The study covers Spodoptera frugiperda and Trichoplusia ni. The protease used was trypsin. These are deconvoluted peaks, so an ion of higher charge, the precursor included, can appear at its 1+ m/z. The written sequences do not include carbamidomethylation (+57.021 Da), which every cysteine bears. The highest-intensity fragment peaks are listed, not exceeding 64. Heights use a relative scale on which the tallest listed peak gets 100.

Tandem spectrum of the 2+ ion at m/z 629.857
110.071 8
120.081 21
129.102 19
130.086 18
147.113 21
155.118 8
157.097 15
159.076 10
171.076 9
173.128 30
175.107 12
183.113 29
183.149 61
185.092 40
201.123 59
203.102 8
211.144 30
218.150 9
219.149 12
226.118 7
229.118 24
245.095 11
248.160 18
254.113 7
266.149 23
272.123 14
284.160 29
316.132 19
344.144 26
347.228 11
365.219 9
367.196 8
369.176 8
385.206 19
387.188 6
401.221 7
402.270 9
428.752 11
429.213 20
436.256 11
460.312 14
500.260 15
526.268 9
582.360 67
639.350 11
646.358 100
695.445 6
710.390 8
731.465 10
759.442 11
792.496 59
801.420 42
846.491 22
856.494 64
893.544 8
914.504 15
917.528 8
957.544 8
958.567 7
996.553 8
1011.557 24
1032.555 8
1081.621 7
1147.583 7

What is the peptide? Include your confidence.
1. ISTTPLPM[Oxidation]ALAK (almost certain, 99%)

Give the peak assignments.
y_1-H2O = 129.10; y_1-NH3 = 130.09; y_1 = 147.11; a_2 = 173.13; b_2-H2O = 183.11; b_2 = 201.12; y_2 = 218.15; b_3-H2O = 284.16; int(PM[Oxidation]A) = 316.13; b_4-H2O = 385.21; int(STTP) = 387.19; y_4 = 402.27; y_8^2 = 428.75; int(LPM[Oxidation]A) = 429.21; int(PLPM[Oxidation]A) = 526.27; y_6-CH4SO = 582.36; int(PLPM[Oxidation]AL) = 639.35; y_6 = 646.36; y_7-CH4SO = 695.45; y_7 = 759.44; y_8-CH4SO = 792.50; y_8 = 856.49; y_9-CH4SO = 893.54; y_9 = 957.54; y_11-CH4SO = 1081.62

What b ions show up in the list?
b2.

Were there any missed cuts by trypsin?
No, none.

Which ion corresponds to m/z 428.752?
The peak at m/z 428.752 comes from y_8^2, that is, the last 8 residues (PLPMALAK), charge 2+.